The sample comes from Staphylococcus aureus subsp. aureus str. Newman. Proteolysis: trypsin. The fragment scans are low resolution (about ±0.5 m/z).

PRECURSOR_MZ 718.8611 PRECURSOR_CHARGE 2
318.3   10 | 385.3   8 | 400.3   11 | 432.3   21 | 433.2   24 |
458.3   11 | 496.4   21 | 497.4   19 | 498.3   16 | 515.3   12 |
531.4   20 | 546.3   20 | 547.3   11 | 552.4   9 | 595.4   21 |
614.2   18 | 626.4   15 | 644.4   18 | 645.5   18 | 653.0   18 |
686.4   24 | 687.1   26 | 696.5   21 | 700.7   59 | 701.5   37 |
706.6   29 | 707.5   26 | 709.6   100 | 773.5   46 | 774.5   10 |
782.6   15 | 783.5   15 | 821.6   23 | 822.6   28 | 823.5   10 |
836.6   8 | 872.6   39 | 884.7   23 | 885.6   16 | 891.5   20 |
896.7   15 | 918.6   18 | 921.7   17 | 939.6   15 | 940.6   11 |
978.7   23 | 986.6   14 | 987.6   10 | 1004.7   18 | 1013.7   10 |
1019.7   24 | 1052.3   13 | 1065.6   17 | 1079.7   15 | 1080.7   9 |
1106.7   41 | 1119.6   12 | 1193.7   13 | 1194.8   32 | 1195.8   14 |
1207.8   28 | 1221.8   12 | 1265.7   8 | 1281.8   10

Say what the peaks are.
318.3 = y2, 433.2 = y3, 546.3 = y4, 773.5 = y6, 872.6 = y7, 1019.7 = y8, 1106.7 = y9, 1207.8 = y10, 891.5 = b8, 1004.7 = b9, 1119.6 = b10, 400.3 = b4-H2O, 986.6 = b9-H2O, 1265.7 = b11-NH3, 709.6 = prec-H2O++, 774.5 = y6 M+1

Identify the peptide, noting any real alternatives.
NDTSFVNIIDYK(+8)
Confidence: confident, 99%

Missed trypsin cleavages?
Zero missed sites.

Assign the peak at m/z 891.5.
The signal at m/z 891.5 corresponds to b8, namely the first 8 residues (NDTSFVNI), charge 1+.